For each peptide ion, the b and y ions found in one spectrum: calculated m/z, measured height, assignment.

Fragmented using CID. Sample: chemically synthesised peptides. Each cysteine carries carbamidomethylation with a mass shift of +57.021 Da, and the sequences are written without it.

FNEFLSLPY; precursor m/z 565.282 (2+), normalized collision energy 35
182.081: 0.330 y1
262.119: 0.020 b2
279.134: 1.000 y2
391.161: 0.040 b3
392.218: 0.320 y3
479.250: 0.550 y4
592.334: 0.100 y5
651.314: 0.780 b5
738.346: 0.260 b6
739.403: 0.100 y6
851.430: 0.450 b7
868.445: 0.020 y7
948.483: 0.220 b8
982.488: 0.020 y8

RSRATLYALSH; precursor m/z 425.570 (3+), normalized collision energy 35
156.077: 0.280 y1
178.600: 0.010 y3²⁺
200.624: 0.020 b3²⁺
243.109: 0.100 y2
244.140: 0.010 b2
286.667: 0.010 b5²⁺
295.650: 0.020 y5²⁺
343.209: 0.020 b6²⁺
356.193: 0.030 y3
400.242: 0.020 b3
402.716: 0.020 y7²⁺
438.235: 0.020 y8²⁺
460.259: 0.320 b8²⁺
516.285: 0.060 y9²⁺
516.801: 0.550 b9²⁺
560.317: 1.000 b10²⁺
572.326: 0.010 b5
590.293: 0.030 y5

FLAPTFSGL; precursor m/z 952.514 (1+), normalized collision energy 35
423.224: 0.030 y4
530.297: 0.020 b5
621.324: 1.000 y6
677.366: 0.210 b6
692.361: 0.370 y7
764.398: 0.130 b7
821.419: 0.090 b8

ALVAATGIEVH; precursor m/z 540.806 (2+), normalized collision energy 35
156.077: 0.020 y1
185.128: 0.170 b2
255.145: 0.060 y2
284.197: 0.340 b3
328.174: 0.020 y6²⁺
355.234: 0.300 b4
384.188: 0.330 y3
399.211: 0.030 y8²⁺
426.271: 0.450 b5
448.745: 0.700 y9²⁺
497.272: 0.240 y4
505.287: 0.050 y10²⁺
527.319: 0.380 b6
554.293: 1.000 y5
584.340: 0.120 b7
655.341: 0.770 y6
697.424: 0.320 b8
726.378: 0.720 y7
797.415: 0.820 y8
826.467: 0.070 b9
896.484: 0.390 y9
925.535: 0.070 b10

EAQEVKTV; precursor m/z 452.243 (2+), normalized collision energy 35
201.087: 0.040 b2
219.134: 0.110 y2
329.146: 0.070 b3
343.179: 0.060 b6²⁺
347.229: 1.000 y3
352.203: 0.100 y6²⁺
387.721: 0.020 y7²⁺
393.703: 0.210 b7²⁺
446.297: 0.100 y4
557.257: 0.110 b5
575.340: 0.140 y5
685.352: 0.060 b6
703.398: 0.070 y6
774.436: 0.020 y7
786.399: 0.060 b7

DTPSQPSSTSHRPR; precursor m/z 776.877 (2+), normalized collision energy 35
272.172: 0.020 y2
512.768: 0.040 y9²⁺
576.797: 0.030 y10²⁺
620.313: 0.030 y11²⁺
668.839: 0.060 y12²⁺
719.363: 1.000 y13²⁺
753.411: 0.020 y6
1024.528: 0.010 y9
1281.582: 0.030 b12

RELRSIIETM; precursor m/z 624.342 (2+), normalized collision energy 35
251.106: 0.160 y2
286.151: 0.050 b2
321.688: 0.030 b5²⁺
378.230: 0.040 b6²⁺
380.149: 0.010 y3
434.772: 0.100 b7²⁺
481.771: 0.020 y8²⁺
493.233: 1.000 y4
499.293: 0.350 b8²⁺
546.292: 0.030 y9²⁺
549.817: 0.200 b9²⁺
555.336: 0.020 b4
606.317: 0.390 y5
693.349: 0.020 y6
755.452: 0.010 b6
962.534: 0.070 y8
1091.577: 0.020 y9

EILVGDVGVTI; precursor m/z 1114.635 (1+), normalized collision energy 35
455.286: 0.040 b4
488.308: 0.010 y5
512.308: 0.050 b5
603.335: 0.020 y6
627.335: 0.080 b6
660.356: 0.080 y7
726.403: 0.270 b7
759.425: 0.070 y8
783.425: 0.330 b8
872.509: 0.110 y9
882.493: 1.000 b9
983.541: 0.670 b10
985.593: 0.010 y10

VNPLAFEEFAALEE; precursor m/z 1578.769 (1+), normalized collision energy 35
771.404: 0.020 b7
808.372: 0.020 y7
900.446: 0.050 b8
937.415: 0.020 y8
1047.515: 0.150 b9
1084.483: 0.040 y9
1118.552: 0.350 b10
1155.520: 0.030 y10
1189.589: 0.920 b11
1302.673: 1.000 b12
1365.657: 0.080 y12
1431.715: 0.750 b13

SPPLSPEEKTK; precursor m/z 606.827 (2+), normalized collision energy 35
185.092: 0.080 b2
248.160: 0.030 y2
282.145: 0.070 b3
376.255: 0.030 y3
395.229: 0.120 b4
482.261: 0.130 b5
483.251: 0.020 b9²⁺
505.298: 0.140 y4
514.785: 0.730 y9²⁺
533.774: 0.020 b10²⁺
563.311: 0.340 y10²⁺
579.314: 0.010 b6
634.341: 0.010 y5
708.356: 0.030 b7
731.393: 0.420 y6
818.425: 0.410 y7
837.399: 0.040 b8
931.509: 0.140 y8
965.494: 0.060 b9
1028.562: 1.000 y9
1066.542: 0.040 b10

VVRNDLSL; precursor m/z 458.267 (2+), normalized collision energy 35
132.102: 0.073 y1
199.144: 0.049 b2
219.134: 0.549 y2
332.218: 0.037 y3
349.203: 0.061 b6²⁺
355.245: 0.049 b3
359.198: 0.012 y6²⁺
392.719: 0.476 b7²⁺
408.732: 0.024 y7²⁺
447.245: 0.012 y4
469.288: 0.012 b4
584.315: 0.085 b5
697.399: 1.000 b6
717.389: 0.183 y6
784.431: 0.671 b7
816.457: 0.024 y7